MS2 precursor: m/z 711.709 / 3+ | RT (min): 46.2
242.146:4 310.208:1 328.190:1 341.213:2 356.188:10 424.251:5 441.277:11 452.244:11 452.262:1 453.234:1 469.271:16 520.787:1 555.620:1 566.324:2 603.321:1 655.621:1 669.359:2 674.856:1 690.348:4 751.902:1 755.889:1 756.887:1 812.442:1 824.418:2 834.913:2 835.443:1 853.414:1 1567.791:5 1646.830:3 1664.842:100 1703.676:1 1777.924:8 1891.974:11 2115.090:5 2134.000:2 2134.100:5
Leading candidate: GALNIPGYRPAGIYSAGTAQR, probability 90%
Molecular formula: C94H149N29O28; Theoretical neutral mass: 2132.1127 Da; Intensity explained: 84%; Backbone bonds with an ion: 8 of 20; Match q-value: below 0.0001; Order taken from the database: G1-L3, Y8-I13, A16-R21
Matched peaks: y6+ (603.32); y7+ (690.35); y8+ (853.41); y14++ (755.89); y15+ (1567.79); y16+ (1664.84); y17+ (1777.92); y18+ (1891.97); b3+ (242.15); b4+ (356.19); b5+ (469.27); b6+ (566.32); y16-H2O+ (1646.83); y16-NH3++ (824.42); b5-NH3+ (452.24); b15-H2O++ (756.89); a5+ (441.28)

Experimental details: Protease used: trypsin.